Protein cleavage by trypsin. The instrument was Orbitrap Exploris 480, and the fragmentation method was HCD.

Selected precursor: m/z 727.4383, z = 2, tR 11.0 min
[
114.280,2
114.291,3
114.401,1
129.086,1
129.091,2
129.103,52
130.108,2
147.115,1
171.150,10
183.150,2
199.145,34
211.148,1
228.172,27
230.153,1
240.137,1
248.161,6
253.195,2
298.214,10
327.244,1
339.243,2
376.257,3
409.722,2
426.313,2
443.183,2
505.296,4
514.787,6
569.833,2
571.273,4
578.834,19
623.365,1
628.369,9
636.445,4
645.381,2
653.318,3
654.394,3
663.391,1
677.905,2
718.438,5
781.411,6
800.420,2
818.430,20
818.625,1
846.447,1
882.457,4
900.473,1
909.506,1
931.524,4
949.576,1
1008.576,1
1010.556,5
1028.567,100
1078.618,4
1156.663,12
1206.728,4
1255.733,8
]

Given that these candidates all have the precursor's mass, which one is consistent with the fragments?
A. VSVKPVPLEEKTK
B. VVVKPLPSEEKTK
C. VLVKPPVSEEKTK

Which one? B, VVVKPLPSEEKTK. Matched b and y ions by option: 9 for A, 19 for B and 9 for C.

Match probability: 99%
Ions assigned:
147.115	y1
248.161	y2
376.257	y3
505.296	y4
818.430	y7
409.722	y7²⁺
1028.567	y9
514.787	y9²⁺
1156.663	y10
578.834	y10²⁺
1255.733	y11
628.369	y11²⁺
677.905	y12²⁺
199.145	b2
298.214	b3
426.313	b4
636.445	b6
949.576	b9
1078.618	b10
129.103	y1-H2O
230.153	y2-H2O
800.420	y7-H2O
1010.556	y9-H2O
569.833	y10-H2O²⁺
645.381	b12-H2O²⁺
171.150	a2
718.438	p-H2O²⁺
228.172	int VK
339.243	int KPL
571.273	int PSEEK
653.318	int PLPSEE
130.108	y1-H2O+i